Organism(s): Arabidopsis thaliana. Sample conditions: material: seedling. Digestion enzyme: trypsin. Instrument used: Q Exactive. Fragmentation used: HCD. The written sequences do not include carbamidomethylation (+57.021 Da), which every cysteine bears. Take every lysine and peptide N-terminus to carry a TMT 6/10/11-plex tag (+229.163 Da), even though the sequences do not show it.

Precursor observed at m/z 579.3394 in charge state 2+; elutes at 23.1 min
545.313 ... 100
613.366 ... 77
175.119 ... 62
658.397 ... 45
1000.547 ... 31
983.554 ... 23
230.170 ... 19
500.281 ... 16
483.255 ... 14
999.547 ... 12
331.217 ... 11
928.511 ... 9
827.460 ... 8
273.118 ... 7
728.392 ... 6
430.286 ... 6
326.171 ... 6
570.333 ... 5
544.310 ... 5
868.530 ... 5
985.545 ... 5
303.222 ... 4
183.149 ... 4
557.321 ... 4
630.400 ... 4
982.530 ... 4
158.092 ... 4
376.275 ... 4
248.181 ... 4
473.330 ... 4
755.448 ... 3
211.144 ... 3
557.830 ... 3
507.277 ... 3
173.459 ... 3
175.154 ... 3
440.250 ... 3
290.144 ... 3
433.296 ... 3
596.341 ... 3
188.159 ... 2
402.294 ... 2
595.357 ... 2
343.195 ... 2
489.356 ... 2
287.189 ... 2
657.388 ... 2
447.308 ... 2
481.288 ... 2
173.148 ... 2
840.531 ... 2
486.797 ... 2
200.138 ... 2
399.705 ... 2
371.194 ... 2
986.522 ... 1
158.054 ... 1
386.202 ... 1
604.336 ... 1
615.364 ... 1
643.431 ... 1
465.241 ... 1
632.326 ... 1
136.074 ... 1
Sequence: TVDIPLDR [firm]
Theoretical neutral mass: 1156.6655 Da
Bond coverage: 7 of 7
Assigned peaks:
m/z 175.119: y(1)
m/z 290.144: y(2)
m/z 500.281: y(4)
m/z 613.366: y(5)
m/z 728.392: y(6)
m/z 827.460: y(7)
m/z 331.217: b(1)
m/z 430.286: b(2)
m/z 545.313: b(3)
m/z 658.397: b(4)
m/z 755.448: b(5)
m/z 868.530: b(6)
m/z 983.554: b(7)
m/z 158.092: y(1)-NH3
m/z 273.118: y(2)-NH3
m/z 386.202: y(3)-NH3
m/z 483.255: y(4)-NH3
m/z 595.357: y(5)-H2O
m/z 596.341: y(5)-NH3
m/z 303.222: a(1)
m/z 402.294: a(2)
m/z 630.400: a(4)
m/z 570.333: precursor-H2O++
m/z 183.149: int IP-CO
m/z 211.144: int IP
m/z 326.171: int DIP
m/z 230.170: intact tag